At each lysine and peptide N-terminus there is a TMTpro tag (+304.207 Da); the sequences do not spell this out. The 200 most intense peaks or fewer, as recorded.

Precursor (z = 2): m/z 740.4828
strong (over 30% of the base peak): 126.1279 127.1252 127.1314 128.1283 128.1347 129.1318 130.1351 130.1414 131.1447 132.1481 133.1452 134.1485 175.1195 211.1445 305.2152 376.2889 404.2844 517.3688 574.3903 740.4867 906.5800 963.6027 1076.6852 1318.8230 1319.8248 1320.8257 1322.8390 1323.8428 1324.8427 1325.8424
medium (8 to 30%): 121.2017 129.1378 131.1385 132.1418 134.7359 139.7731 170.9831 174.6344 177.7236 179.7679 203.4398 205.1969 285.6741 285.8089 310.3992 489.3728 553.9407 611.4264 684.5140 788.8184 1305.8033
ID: VLGPPTPLILR
Est. probability: 99%
Alternative assignments: none close
Modified residues: only the fixed ones | Formula: C64[13C]7H123N15[15N]2O16 | Calculated mass: 1478.9509 Da | Precursor error: +0.1 ppm | Intensity explained: 67% | Bonds covered: 5 of 10 | Protein: Contactin-4 (Cntn4, Q69Z26) | Protein positions: 205-215 | Observed mass: 1478.951 Da | Residues whose order the peaks leave open: P4-T6, P7-L10
Peak identities: {"126.1279": "reporter", "127.1252": "reporter", "127.1314": "reporter", "128.1283": "reporter", "128.1347": "reporter", "129.1318": "reporter", "129.1378": "reporter", "130.1351": "reporter", "130.1414": "reporter", "131.1385": "reporter", "131.1447": "reporter", "132.1418": "reporter", "132.1481": "reporter", "133.1452": "reporter", "134.1485": "reporter", "175.1195": "y1", "211.1445": "int PL", "305.2152": "whole tag", "376.2889": "a1", "404.2844": "b1", "489.3728": "a2", "517.3688": "b2", "574.3903": "b3", "611.4264": "y5", "740.4867": "precursor++", "906.5800": "y8", "963.6027": "y9", "1076.6852": "y10"}

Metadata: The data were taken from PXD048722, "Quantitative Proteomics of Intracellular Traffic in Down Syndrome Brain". The biological material was derived from Mus musculus. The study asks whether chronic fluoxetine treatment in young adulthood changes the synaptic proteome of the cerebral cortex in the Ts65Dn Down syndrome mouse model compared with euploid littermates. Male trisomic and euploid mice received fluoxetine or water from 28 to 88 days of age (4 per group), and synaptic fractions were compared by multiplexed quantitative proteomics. Experimental condition: strain: Ts65Dn x B6C3F1 offspring; material: cerebral cortex synaptic fraction; extract: Triton-insoluble synaptic fraction. Digestion enzyme: trypsin. What were the spectra measured on? Orbitrap Fusion.